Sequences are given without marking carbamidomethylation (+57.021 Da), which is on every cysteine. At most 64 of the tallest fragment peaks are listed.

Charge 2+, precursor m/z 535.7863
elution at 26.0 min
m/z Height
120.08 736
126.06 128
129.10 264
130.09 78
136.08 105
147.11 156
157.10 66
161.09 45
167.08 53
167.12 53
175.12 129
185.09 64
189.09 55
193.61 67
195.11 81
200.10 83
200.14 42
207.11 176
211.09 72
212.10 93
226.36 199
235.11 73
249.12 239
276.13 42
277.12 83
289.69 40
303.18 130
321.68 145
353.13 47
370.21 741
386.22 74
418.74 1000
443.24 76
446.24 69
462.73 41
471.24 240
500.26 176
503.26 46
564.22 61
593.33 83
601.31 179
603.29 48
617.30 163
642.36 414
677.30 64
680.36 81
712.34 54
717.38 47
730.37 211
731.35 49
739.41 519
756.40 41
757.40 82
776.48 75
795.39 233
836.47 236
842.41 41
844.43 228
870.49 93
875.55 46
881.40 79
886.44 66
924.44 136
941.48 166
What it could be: {"FSPPPVGGQGK": "firm"}
Modified residues: none | Explained intensity: 52% | Backbone bonds with an ion: 5 of 10 | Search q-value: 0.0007 | Species: Homo sapiens | Residues the ladder does not order: F1-S2, P5-V6, G7-G10
Assigned peaks: 120.08 is imm F | 129.10 is y1-H2O+ | 130.09 is y1-NH3+ | 147.11 is y1+ | 157.10 is VG internal | 167.08 is SP-H2O internal | 167.12 is PP-CO internal | 185.09 is SP internal | 195.11 is PP internal | 207.11 is a2+ | 235.11 is b2+ | 321.68 is y7++ | 370.21 is y8++ | 418.74 is y9++ | 446.24 is y5+ | 642.36 is y7+ | 739.41 is y8+ | 836.47 is y9+

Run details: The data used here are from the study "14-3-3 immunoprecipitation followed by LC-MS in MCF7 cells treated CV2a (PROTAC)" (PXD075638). Taxonomy: Homo sapiens. Enzyme: trypsin. The measurements used Orbitrap Exploris 480 as the mass spectrometer and HCD for fragmentation.